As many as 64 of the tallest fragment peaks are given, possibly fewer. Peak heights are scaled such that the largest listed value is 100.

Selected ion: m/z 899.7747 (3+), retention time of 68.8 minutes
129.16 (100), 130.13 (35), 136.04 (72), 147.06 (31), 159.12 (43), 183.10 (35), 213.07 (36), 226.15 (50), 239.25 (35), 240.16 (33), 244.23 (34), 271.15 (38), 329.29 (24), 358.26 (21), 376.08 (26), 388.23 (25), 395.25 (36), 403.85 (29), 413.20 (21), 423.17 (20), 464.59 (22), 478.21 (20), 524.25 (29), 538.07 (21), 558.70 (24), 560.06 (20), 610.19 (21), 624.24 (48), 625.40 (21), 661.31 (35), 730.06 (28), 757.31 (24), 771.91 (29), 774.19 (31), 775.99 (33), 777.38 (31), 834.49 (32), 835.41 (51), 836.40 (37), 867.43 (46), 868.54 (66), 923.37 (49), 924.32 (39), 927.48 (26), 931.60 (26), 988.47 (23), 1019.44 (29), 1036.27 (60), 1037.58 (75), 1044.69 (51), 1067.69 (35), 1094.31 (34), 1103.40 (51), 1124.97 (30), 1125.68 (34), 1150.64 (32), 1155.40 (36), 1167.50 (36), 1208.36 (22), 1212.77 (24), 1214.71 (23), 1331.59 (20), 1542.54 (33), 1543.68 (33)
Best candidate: AAQKPQPIFSSPDYMLFDHEFTK (confidence 0.99)
PTMs: none; Share of listed intensity explained: 35%; Bond coverage: 11 of 22; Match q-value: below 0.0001; Observed mass: 2696.302 Da
Fragment annotation:
- 136.04: imm Y
- 147.06: y1
- 271.15: b3
- 395.25: y3
- 478.21: b5-18
- 524.25: y4
- 538.07: y13-18^3
- 624.24: b6
- 625.40: b6 M+1
- 661.31: y5
- 757.31: b14-17^2 or b14-18^2
- 771.91: y12^2
- 834.49: b8
- 923.37: y7
- 1019.44: y8-17 or b18^2
- 1036.27: y8
- 1037.58: y17^2
- 1155.40: b11
- 1167.50: y9
- 1542.54: y12
- 1543.68: y12 M+1

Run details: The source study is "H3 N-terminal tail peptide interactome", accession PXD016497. Species sampled: Xenopus laevis. Sample conditions: material: egg extract; extract: biotinylated H3.3 N-terminal tail peptide pull-down, streptavidin beads. Proteolytic enzyme: trypsin. Acquisition details: instrument Orbitrap Fusion, fragmentation HCD. Fragments were measured at unit resolution, so match them within 0.5 m/z.